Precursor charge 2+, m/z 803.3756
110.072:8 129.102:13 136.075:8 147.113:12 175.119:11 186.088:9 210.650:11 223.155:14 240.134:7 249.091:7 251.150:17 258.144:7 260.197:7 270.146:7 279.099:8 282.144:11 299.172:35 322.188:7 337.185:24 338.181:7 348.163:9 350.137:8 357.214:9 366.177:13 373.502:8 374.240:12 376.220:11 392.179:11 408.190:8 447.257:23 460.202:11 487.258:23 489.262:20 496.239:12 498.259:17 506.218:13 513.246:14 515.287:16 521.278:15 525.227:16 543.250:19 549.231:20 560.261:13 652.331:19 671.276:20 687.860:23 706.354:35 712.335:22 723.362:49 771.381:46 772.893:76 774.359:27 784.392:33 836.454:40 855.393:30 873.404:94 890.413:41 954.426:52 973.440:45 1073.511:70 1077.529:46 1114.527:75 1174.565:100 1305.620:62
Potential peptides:
#1 M[+15.9949]TDKDYIAYDNIK, 99%
Calculated monoisotopic mass: 1604.7392 Da | Mass error: -1.6 ppm | Share of listed intensity explained: 26% | Bond coverage: 9 of 12 | Precursor neutral mass: 1604.737 Da
Annotated peaks:
y1: 147.11
y2: 260.20
y3: 374.24
y4: 489.26
y5: 652.33
y6: 723.36
y7: 836.45
y9: 1114.53
b2: 249.09
b8: 954.43
y1-18: 129.10
y3-17: 357.21
prec-64^2: 771.38
AYD internal: 350.14
DYI internal: 392.18
TDKD internal: 460.20
imm. Y: 136.08

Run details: The sample derives from Polytomella sp. SAG 198.80. Experimental condition: strain: SAG 198.80; material: cells; medium: HBP medium with butyrate (1 gC/L); time: exponential growth phase. enzyme=trypsin. Measured on Q Exactive HF.